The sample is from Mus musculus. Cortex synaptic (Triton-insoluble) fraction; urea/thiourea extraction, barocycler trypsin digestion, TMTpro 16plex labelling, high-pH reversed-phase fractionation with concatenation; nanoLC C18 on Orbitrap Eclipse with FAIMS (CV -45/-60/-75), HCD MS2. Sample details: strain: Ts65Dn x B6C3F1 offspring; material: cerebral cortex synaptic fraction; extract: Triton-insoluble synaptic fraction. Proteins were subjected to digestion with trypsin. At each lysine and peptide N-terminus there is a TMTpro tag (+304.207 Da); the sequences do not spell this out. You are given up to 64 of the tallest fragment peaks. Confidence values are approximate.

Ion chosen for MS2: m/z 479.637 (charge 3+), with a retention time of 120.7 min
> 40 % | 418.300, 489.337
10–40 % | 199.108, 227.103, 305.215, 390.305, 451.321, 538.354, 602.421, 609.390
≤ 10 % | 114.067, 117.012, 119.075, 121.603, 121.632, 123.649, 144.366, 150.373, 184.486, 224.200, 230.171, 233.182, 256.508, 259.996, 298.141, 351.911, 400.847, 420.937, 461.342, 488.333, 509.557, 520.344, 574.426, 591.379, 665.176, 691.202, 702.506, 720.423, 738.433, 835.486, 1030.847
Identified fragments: 451.321 (y(1)); 538.354 (y(2)); 609.390 (y(3)); 738.433 (y(4)); 835.486 (y(5)); 418.300 (b(1)); 489.337 (b(2)); 602.421 (b(3)); 520.344 (y(2)-H2O); 591.379 (y(3)-H2O); 720.423 (y(4)-H2O); 390.305 (a(1)); 461.342 (a(2)); 574.426 (a(3)); 199.108 (internal PE-CO); 227.103 (internal PE); 298.141 (internal PEA); 305.215 (intact tag)
Peptide call: IAIPEASK
Confidence: secure
Next best: none found
Molecular formula: C53[13C]14H115N11[15N]4O18 | Calculated mass: 1435.8896 Da | Bond coverage: 7 of 7 | Protein: Dynactin subunit 3 (Dctn3, Q9Z0Y1) | Protein positions: 76-83 | Protein's organism: Mus musculus | Neutral mass: 1435.889 Da | Order not fixed by the main ion series: none